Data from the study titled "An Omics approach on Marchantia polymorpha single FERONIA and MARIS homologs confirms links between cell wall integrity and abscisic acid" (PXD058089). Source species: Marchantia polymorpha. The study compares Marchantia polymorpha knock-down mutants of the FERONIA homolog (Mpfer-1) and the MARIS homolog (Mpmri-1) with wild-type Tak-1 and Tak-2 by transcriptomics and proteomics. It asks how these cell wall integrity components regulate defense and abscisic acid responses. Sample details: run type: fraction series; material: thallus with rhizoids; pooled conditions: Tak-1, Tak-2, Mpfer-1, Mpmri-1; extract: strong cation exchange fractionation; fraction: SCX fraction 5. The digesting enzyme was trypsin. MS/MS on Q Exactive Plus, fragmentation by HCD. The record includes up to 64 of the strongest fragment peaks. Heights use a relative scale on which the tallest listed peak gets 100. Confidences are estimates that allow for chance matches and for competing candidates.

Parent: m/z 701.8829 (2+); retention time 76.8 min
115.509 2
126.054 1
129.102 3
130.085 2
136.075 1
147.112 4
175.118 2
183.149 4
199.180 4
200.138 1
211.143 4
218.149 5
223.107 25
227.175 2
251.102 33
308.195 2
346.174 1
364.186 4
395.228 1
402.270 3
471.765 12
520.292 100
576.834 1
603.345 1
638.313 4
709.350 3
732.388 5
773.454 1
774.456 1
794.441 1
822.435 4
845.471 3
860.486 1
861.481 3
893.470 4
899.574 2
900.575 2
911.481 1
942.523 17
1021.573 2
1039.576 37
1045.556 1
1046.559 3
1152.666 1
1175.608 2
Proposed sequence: SYLPPLSQDALAK (0.99)
Modifications: none
Chemical formula: C64H103N15O20
Calculated mass: 1401.7504 Da
Precursor error: +0.6 ppm
Share of listed intensity explained: 87%
Observed mass: 1401.751 Da
Specificity: one end was not made by the enzyme
Annotated peaks: 520.292 (y10^2); 1039.576 (y10); 251.102 (b2); 223.107 (a2); 942.523 (y9); 471.765 (y9^2); 732.388 (y7); 218.149 (y2); 147.112 (y1); 638.313 (int PPLSQD); 183.149 (int LP-CO); 364.186 (b3); 211.143 (int LP); 845.471 (y8); 402.270 (y4); 129.102 (y1-H2O); 308.195 (int LPP); 130.085 (y1-NH3); 1021.573 (y10-H2O); 1152.666 (y11); 346.174 (b3-H2O); 576.834 (y11^2); 136.075 (imm(Y)); 200.138 (y2-H2O); 395.228 (int PPLS)